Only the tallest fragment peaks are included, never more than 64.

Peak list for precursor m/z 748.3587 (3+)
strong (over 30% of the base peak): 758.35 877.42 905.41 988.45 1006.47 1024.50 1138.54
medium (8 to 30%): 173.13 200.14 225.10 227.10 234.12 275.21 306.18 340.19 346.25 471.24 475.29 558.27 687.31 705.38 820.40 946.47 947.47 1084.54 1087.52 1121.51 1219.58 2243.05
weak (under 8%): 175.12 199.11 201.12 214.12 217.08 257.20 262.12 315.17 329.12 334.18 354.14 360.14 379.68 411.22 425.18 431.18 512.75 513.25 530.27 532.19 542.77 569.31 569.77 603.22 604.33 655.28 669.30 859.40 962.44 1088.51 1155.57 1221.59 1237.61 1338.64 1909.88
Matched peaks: 173.13 (int TV-CO); 200.14 (int AK); 201.12 (int TV); 214.12 (int VN); 217.08 (int SE); 225.10 (int HS); 234.12 (int NF-CO); 257.20 (y2-H2O); 262.12 (int NF); 275.21 (y2); 306.18 (a2); 315.17 (int TVN); 334.18 (b2); 346.25 (y3); 354.14 (int HSE); 360.14 (int TEE); 379.68 (b6^2+); 425.18 (int HSEA); 431.18 (int TEEA); 471.24 (b3); 475.29 (y4); 512.75 (y9^2+); 530.27 (a4); 558.27 (b4); 569.77 (y10^2+); 604.33 (y5); 669.30 (b5-H2O); 687.31 (b5); 705.38 (y6); 758.35 (b6); 820.40 (y7); 877.42 (y8); 905.41 (b7); 988.45 (b8-H2O); 1006.47 (b8); 1024.50 (y9); 1087.52 (b9-H2O); 1121.51 (y10-NH3); 1138.54 (y10); 1219.58 (b10); 1237.61 (y11); 1338.64 (y12); 1909.88 (y17); 2243.05 (prec)
Proposed sequence: (cam)-LYHSEAFTVNFGDTEEAKK
Estimated confidence: moderate, 75%

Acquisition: The biological material was derived from Homo sapiens. Conditions of this sample: material: cerebrospinal fluid. The peptides come from proteins digested with trypsin. Spectrometer: Q Exactive. Note that fragments of known charge are reported as if singly charged.